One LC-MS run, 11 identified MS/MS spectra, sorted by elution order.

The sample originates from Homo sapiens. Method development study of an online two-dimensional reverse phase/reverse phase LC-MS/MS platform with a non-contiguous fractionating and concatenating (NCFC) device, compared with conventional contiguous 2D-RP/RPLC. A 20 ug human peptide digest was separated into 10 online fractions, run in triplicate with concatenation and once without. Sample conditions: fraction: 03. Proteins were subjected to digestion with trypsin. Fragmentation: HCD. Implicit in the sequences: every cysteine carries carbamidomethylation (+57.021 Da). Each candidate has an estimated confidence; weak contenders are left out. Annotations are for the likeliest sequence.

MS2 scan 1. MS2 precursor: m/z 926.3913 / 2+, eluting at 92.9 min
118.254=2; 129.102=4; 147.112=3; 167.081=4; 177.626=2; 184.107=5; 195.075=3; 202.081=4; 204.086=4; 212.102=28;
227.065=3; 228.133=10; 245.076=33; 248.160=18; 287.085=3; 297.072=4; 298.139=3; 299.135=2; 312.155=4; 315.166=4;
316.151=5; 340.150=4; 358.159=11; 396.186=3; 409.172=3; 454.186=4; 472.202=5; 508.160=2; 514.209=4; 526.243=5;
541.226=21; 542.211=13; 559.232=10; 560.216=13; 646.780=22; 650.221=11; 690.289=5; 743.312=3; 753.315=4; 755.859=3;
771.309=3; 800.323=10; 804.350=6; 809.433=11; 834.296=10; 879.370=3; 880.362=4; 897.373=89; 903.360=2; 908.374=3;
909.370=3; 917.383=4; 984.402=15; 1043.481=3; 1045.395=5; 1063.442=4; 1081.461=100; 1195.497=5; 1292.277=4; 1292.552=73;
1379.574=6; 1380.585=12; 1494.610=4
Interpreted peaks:
129.102	y1-H2O+
147.112	y1+
184.107	internal PN-CO
212.102	internal PN
227.065	b2-H2O+
245.076	b2+
248.160	y2+
298.139	internal LN[Deamidated]S-H2O
299.135	internal SPN
316.151	internal LN[Deamidated]S
340.150	b3-H2O+
358.159	b3+
396.186	internal SPNP
526.243	y4+
541.226	y10++
542.211	b5-H2O+
560.216	b5+
646.780	y12++
650.221	internal PGGCYD
690.289	y13++
743.312	a7+
771.309	b7+
800.323	y7+
804.350	y15++
879.370	y8-H2O+
897.373	y8+
917.383	p-H2O++
984.402	y9+
1063.442	y10-H2O+
1081.461	y10+
1195.497	y11+
1292.552	y12+
1379.574	y13+
1494.610	y14+
Putative peptide: EDLN[Deamidated]SPNPSPGGCYDTK
Match probability: 0.98
Next best: none in contention
Intensity explained: 80% | Species: Homo sapiens

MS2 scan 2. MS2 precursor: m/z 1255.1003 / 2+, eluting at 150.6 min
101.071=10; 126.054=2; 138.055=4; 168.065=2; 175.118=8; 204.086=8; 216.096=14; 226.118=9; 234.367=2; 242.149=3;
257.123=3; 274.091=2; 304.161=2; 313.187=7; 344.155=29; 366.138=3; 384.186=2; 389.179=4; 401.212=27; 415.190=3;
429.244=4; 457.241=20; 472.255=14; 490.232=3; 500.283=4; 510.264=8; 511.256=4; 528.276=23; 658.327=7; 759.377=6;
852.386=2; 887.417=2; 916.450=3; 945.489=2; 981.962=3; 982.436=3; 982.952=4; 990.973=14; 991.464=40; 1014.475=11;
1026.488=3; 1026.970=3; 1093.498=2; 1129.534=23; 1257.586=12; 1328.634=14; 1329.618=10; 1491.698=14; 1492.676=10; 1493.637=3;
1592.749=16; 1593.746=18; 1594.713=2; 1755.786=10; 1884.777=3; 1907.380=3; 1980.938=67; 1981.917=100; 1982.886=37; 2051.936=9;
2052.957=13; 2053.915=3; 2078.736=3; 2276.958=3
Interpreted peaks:
101.071	immonium Q
175.118	y1+
216.096	b2+
226.118	internal PQ
242.149	internal QL
257.123	internal QQ
304.161	y2+
313.187	internal QLA
344.155	b3+
384.186	y3-NH3+
389.179	internal PQY
401.212	y3+
415.190	internal GQQT
429.244	a4+
457.241	b4+
472.255	y4+
490.232	internal PQYT
500.283	a5+
510.264	b5-H2O+
511.256	b5-NH3+
528.276	b5+
658.327	y5+
759.377	y6+
916.450	b8+
981.962	y17-H2O++
982.436	y17-NH3++
990.973	y17++
1026.488	y18++
1129.534	y10+
1257.586	y11+
1328.634	y12+
1491.698	y13+
1592.749	y14+
1593.746	y14+ iso1
1755.786	y15+
1980.938	y17+
2051.936	y18+
Putative peptide: SQQLAPQYTYAQGGQQTWAPER as its M+1 isotope
Match probability: 0.90
Next best: none in contention
Intensity explained: 60% | Species: Homo sapiens

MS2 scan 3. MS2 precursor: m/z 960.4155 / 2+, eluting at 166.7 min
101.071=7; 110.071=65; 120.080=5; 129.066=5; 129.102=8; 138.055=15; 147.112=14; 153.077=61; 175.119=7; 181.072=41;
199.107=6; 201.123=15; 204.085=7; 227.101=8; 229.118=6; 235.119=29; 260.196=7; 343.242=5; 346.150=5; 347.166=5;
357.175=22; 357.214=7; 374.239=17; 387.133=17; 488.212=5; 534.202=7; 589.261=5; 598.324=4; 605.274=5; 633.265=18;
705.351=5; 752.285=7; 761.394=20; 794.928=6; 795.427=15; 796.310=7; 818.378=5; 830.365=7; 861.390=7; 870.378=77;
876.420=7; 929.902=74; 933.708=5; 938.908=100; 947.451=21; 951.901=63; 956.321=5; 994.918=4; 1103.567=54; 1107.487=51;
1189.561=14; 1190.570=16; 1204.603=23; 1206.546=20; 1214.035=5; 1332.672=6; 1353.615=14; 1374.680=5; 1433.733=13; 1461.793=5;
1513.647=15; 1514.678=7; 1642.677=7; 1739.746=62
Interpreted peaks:
110.071	immonium H
120.080	immonium F
129.102	y1-H2O+
147.112	y1+
153.077	a1+
181.072	b1+
199.107	internal PE-CO
227.101	internal PE
260.196	y2+
357.214	y3-NH3+
374.239	y3+
387.133	internal PEC
534.202	internal PECF
633.265	internal PECFV
761.394	y6+
870.378	y14++
876.420	y7+
947.451	y8+
951.901	p-NH3++
1107.487	y9+
1206.546	y10+
1353.615	y11+
1513.647	y12+
1642.677	y13+
1739.746	y14+
Putative peptide: [Carbamyl]-HPECFVCADCNLNLK
Match probability: 0.99
Next best: none in contention
Intensity explained: 54% | Species: Homo sapiens

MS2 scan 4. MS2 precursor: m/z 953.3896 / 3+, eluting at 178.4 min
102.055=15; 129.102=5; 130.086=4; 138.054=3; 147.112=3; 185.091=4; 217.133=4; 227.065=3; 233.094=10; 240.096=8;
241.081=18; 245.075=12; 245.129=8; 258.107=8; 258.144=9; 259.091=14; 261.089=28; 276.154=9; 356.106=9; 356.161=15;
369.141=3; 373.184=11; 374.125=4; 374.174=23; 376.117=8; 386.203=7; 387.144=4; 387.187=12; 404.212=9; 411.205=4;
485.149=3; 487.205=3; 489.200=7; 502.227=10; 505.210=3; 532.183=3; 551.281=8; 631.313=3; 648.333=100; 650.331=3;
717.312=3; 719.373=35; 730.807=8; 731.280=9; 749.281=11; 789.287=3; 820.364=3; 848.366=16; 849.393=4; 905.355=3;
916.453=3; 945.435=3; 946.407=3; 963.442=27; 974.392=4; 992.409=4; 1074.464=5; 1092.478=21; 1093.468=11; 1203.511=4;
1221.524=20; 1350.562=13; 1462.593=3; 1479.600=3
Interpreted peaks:
102.055	a1+
129.102	y1-H2O+
130.086	y1-NH3+
147.112	y1+
227.065	internal ED-H2O
233.094	a2+
240.096	internal EQ-H2O
241.081	internal EE-H2O
245.075	internal ED
245.129	internal ML
258.107	internal EQ
258.144	y2-H2O+
259.091	internal EE
261.089	b2+
276.154	y2+
356.161	b3-H2O+
373.184	internal PFQ
374.174	b3+
376.117	internal MED
386.203	y3-H2O+
387.187	y3-NH3+
404.212	y3+
487.205	b4-H2O+
489.200	internal LMED
502.227	internal PFQE
505.210	b4+
551.281	y4+
631.313	y5-NH3+
648.333	y5+
719.373	y6+
730.807	y12-H2O++
731.280	b6-H2O+
749.281	b6+
945.435	y8-H2O+
946.407	y8-NH3+
963.442	y8+
974.392	b9-H2O+
992.409	b9+
1074.464	y9-H2O+
1092.478	y9+
1203.511	y10-H2O+
1221.524	y10+
1350.562	y11+
Putative peptide: EMLMEDVGSEEEQEEEDEAPFQEK as its M+1 isotope
Match probability: 0.90
Next best: none in contention
Intensity explained: 85% | Species: Homo sapiens

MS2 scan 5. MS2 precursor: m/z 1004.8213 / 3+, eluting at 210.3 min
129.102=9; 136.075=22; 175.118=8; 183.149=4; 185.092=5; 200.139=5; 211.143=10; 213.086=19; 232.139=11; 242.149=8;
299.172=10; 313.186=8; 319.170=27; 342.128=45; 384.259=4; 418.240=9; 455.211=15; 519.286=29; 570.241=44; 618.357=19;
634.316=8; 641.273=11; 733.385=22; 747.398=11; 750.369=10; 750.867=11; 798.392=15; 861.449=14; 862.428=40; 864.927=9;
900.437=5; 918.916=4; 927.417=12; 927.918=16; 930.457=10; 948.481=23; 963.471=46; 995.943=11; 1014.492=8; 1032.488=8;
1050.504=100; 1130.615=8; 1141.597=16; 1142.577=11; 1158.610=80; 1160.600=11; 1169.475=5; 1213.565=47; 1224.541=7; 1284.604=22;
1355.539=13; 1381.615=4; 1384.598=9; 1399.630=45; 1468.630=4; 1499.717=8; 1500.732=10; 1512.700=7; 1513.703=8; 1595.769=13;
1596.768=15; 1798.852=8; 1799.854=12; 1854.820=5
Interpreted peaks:
136.075	immonium Y
175.118	y1+
183.149	internal PL-CO
185.092	internal SP
211.143	internal PL
213.086	internal PD
232.139	y2+
319.170	y3+
342.128	internal PDE
418.240	y4+
455.211	internal LPDE
519.286	y5+
570.241	internal PDEID
618.357	y6+
634.316	b5+
641.273	internal PDEIDA
733.385	y7+
747.398	b6+
750.369	b13++
750.867	b13++ iso1
798.392	b14-NH3++
861.449	b7+
862.428	y8+
918.916	y17-NH3++
927.417	y17++
927.918	y17++ iso1
930.457	b8-H2O+
948.481	b8+
963.471	y9+
1032.488	y19++
1050.504	y10+
1130.615	a10+
1141.597	b10-NH3+
1158.610	b10+
1213.565	y11+
1284.604	y12+
1381.615	y13-H2O+
1399.630	y13+
1499.717	b13+
1500.732	b13+ iso1
1512.700	y14+
1513.703	y14+ iso1
1595.769	b14-NH3+
1596.768	b14-NH3+ iso1
Putative peptide: KLDNYLNSPLPDEIDAYSTEDVTVSGR as its M+1 isotope
Match probability: 0.90
Next best: none in contention
Intensity explained: 85% | Species: Homo sapiens

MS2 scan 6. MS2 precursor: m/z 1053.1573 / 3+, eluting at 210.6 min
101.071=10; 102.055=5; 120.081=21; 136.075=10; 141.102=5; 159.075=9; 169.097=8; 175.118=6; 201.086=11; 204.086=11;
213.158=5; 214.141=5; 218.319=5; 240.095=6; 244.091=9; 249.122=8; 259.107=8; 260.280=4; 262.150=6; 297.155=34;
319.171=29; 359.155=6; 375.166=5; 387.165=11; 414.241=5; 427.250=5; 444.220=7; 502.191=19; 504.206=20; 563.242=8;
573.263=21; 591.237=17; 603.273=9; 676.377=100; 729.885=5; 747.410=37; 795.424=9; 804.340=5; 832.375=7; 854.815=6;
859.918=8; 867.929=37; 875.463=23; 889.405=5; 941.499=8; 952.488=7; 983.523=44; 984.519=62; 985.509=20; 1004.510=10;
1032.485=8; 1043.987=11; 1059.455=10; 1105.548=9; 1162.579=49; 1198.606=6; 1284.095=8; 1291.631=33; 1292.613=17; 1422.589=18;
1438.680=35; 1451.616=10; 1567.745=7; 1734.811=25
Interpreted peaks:
101.071	immonium Q
102.055	a1+
120.081	immonium F
136.075	immonium Y
141.102	internal AP-CO
159.075	internal TG
169.097	internal AP
175.118	y1+
244.091	internal QD
249.122	a2+
259.107	b2-H2O+
262.150	y2+
297.155	internal PAQ
319.171	y3+
359.155	internal TEQ
375.166	internal PYN
387.165	b3-H2O+
414.241	y4-H2O+
444.220	internal PAQF
502.191	b4-H2O+
504.206	internal PYNE
563.242	a5+
573.263	internal PAQFE
591.237	b5+
603.273	internal PYNEV
676.377	y6+
747.410	y7+
867.929	y16++
875.463	y8+
1004.510	y9+
1105.548	y10+
1162.579	y11+
1291.631	y12+
1422.589	b13+
1438.680	y13+
1734.811	y16+
Putative peptide: EFQDAPYNEVTGAPAQFEGTEQAPFLGSR as its M+1 isotope
Match probability: 0.90
Next best: none in contention
Intensity explained: 68% | Species: Homo sapiens

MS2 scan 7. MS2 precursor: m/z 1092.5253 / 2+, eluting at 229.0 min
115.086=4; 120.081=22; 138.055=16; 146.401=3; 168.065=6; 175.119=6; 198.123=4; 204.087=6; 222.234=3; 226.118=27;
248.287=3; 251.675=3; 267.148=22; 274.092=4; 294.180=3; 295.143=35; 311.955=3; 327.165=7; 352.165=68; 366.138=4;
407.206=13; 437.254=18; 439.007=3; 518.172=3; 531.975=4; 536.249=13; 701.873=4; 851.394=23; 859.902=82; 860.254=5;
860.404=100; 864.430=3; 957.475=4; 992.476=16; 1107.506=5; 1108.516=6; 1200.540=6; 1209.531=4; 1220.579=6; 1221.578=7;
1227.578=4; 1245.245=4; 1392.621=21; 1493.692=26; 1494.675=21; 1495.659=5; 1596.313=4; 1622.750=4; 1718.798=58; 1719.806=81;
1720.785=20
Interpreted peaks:
120.081	immonium F
175.119	y1+
198.123	internal PQ-CO
226.118	internal PQ
267.148	a2+
295.143	b2+
327.165	internal PQT
352.165	b3+
407.206	y3+
536.249	y4+
851.394	y15-NH3++
859.902	y15++
860.404	y15++ iso1
864.430	y7+
992.476	y8+
1107.506	y9+
1108.516	y9+ iso1
1493.692	y13+
1718.798	y15+
1719.806	y15+ iso1
Putative peptide: FFGLPQTGDLDQNTIETMR as its M+1 isotope
Match probability: 0.90
Next best: none in contention
Intensity explained: 75% | Species: Homo sapiens

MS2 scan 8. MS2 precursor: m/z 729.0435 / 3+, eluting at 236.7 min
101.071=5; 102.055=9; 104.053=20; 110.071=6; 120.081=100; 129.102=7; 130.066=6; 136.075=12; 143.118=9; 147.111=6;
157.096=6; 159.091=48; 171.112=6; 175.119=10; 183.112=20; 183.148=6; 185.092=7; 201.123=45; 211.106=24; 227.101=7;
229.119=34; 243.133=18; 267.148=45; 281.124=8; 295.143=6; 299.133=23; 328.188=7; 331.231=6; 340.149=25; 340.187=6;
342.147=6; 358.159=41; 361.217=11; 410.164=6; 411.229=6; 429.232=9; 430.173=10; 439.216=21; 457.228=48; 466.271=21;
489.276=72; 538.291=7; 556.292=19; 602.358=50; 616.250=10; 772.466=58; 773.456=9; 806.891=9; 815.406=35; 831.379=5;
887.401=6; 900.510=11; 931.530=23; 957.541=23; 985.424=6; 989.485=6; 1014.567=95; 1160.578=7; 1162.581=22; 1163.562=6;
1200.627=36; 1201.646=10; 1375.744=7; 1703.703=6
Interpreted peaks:
101.071	immonium Q
102.055	a1+
104.053	immonium M
143.118	internal GL-CO
157.096	internal PS-CO
159.091	immonium W
171.112	internal GL
175.119	y1+
185.092	internal PS
201.123	a2+
211.106	b2-H2O+
229.119	b2+
281.124	internal PSN-H2O
299.133	internal PSN
340.149	b3-H2O+
358.159	b3+
361.217	y3+
429.232	a4+
430.173	internal PSNM
439.216	b4-H2O+
457.228	b4+
489.276	y5+
538.291	b5-H2O+
556.292	b5+
602.358	y6+
616.250	internal PSNMW
772.466	y8+
806.891	y16-NH3++
815.406	y16++
900.510	y9+
957.541	y10+
1014.567	y11+
1200.627	y12+
Putative peptide: EVEVVPSNMWGGQGLLGASVR
Match probability: 0.99
Next best: none in contention
Intensity explained: 67% | Species: Homo sapiens

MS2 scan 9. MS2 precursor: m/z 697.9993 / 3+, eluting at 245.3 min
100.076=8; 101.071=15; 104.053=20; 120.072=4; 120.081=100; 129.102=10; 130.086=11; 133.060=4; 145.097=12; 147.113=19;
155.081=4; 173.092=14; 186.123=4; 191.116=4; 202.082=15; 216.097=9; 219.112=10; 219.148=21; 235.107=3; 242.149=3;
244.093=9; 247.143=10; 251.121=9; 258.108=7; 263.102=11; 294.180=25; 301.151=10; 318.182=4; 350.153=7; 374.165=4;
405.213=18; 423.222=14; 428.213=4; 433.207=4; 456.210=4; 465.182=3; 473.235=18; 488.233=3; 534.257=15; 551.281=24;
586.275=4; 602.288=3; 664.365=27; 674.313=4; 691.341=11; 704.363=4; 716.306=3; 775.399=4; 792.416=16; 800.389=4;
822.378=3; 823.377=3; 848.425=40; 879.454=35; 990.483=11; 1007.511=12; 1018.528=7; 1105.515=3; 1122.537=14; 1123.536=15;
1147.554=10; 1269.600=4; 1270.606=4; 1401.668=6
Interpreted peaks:
101.071	immonium Q
104.053	immonium M
120.081	immonium F
129.102	y1-H2O+
130.086	y1-NH3+
145.097	a2+
147.113	y1+
155.081	b2-H2O+
173.092	b2+
191.116	internal FA-CO
202.082	internal SN
216.097	internal QS
219.112	internal FA
219.148	internal VF-CO
235.107	internal FD-CO
242.149	internal QI
244.093	internal DQ
247.143	internal VF
258.108	internal QE
263.102	internal FD
294.180	y2+
301.151	internal SNV
318.182	internal VFA
350.153	internal FAM
374.165	b4+
405.213	y3-H2O+
423.222	y3+
456.210	b5-NH3+
465.182	internal AMFD
473.235	b5+
534.257	y4-NH3+
551.281	y4+
602.288	b6-H2O+
664.365	y5+
674.313	b7-NH3+
691.341	b7+
775.399	y6-NH3+
792.416	y6+
822.378	b8+
823.377	b8+ iso1
879.454	y7+
990.483	y8-NH3+
1007.511	y8+
1105.515	y9-NH3+
1122.537	y9+
1123.536	y9+ iso1
1269.600	y10+
1270.606	y10+ iso1
Putative peptide: ATSNVFAMFDQSQIQEFK as its M+1 isotope
Match probability: 0.90
Next best: none in contention
Intensity explained: 84%

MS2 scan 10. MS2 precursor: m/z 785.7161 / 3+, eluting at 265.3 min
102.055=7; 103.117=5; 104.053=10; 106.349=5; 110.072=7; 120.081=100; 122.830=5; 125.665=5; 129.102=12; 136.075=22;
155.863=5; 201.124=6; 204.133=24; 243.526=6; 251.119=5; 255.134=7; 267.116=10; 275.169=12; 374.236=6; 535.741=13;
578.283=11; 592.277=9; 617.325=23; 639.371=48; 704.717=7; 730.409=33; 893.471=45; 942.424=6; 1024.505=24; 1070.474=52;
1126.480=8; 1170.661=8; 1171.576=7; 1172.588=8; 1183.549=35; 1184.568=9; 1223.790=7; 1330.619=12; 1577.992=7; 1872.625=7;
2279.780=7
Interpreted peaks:
102.055	immonium E
104.053	immonium M
110.072	immonium H
120.081	immonium F
129.102	y1-H2O+
136.075	immonium Y
201.124	internal SL
204.133	y2+
275.169	y3+
374.236	y4+
535.741	b10++
592.277	b11++
617.325	y6+
730.409	y7+
893.471	y8+
1024.505	y9+
1070.474	b10+
1171.576	y10+
1172.588	y10+ iso1
1183.549	b11+
1330.619	b12+
Putative peptide: DGTTHQTSLELFMYLNEVAGK as its M+1 isotope
Match probability: 0.90
Next best: none in contention
Intensity explained: 72% | Species: Homo sapiens

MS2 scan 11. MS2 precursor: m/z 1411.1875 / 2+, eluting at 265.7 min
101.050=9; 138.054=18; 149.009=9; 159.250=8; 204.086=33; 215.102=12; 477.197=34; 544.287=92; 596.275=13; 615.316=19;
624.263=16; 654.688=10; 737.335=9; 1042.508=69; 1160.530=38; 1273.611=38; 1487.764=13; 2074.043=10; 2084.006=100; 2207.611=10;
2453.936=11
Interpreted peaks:
215.102	b2+
477.197	b4+
544.287	y5+
615.316	y6+
624.263	b5+
1042.508	y20++
1160.530	y11+
1273.611	y12+
2084.006	y20+
Putative peptide: DVFDFIPGSDQLNVISCQGLAPSQGR as its M+1 isotope
Match probability: 0.90
Next best: none in contention
Intensity explained: 73% | Species: Homo sapiens